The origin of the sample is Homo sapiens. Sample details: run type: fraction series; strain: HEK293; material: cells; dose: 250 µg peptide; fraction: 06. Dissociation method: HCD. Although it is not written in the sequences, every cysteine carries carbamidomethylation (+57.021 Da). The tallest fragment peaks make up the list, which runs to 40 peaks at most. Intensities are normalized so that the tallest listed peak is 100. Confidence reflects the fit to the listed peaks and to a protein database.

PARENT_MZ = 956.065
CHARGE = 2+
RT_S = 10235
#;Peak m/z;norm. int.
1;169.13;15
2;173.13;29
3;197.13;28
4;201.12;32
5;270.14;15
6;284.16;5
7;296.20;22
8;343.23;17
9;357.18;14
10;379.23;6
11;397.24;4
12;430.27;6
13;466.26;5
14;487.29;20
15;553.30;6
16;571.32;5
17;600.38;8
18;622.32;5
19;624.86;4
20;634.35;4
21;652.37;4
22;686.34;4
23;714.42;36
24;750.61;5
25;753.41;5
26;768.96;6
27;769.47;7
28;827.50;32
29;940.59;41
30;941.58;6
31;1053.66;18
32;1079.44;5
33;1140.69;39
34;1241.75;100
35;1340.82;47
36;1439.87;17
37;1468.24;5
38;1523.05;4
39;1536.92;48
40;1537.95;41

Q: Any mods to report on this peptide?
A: Modifications to report: none.

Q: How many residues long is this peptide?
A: Its length is 19 residues.

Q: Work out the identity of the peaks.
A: internal PV-CO (169.13), a2 (173.13), internal PV (197.13), b2 (201.12), b3-H2O (270.14), internal SPV (284.16), internal PVV (296.20), y3 (343.23), b4-H2O (357.18), internal PVVT (397.24), y4 (430.27), y5 (487.29), b6-H2O (553.30), b6 (571.32), y6 (600.38), b7-H2O (652.37), y7 (714.42), b8-H2O (753.41), y15²⁺ (768.96), y15²⁺ 13C (769.47), y8 (827.50), y9 (940.59), y10 (1053.66), y11 (1140.69), y12 (1241.75), y13 (1340.82), y14 (1439.87), y15 (1536.92)

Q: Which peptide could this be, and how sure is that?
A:
#1 SISSPVVTSLLINLGSPVK (0.99)